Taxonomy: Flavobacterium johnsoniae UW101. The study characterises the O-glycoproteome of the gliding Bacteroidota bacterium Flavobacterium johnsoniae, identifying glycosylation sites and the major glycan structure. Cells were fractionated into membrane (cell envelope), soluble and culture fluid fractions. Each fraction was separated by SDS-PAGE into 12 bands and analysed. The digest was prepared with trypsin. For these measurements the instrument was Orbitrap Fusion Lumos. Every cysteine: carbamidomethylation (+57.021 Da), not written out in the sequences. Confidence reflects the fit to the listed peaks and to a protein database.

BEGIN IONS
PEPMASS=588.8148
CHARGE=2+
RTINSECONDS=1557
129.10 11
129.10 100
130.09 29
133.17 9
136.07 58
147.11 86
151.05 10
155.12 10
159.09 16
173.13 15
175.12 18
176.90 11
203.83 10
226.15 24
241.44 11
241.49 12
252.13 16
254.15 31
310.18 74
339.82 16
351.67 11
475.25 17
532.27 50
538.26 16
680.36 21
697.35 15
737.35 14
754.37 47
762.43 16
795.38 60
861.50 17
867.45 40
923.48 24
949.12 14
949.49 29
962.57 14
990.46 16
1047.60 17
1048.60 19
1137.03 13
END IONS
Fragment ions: 147.11 y1; 310.18 y2; 680.36 y6; 795.38 y7; 923.48 y8; 254.15 b2; 697.35 b6; 754.37 b7; 867.45 b8; 129.10 y1-H2O; 130.09 y1-NH3; 737.35 b7-NH3; 226.15 a2; 136.07 immonium Y
Suggested sequence: [+26.0157]-LNKDEAGIYK (prob. 65%)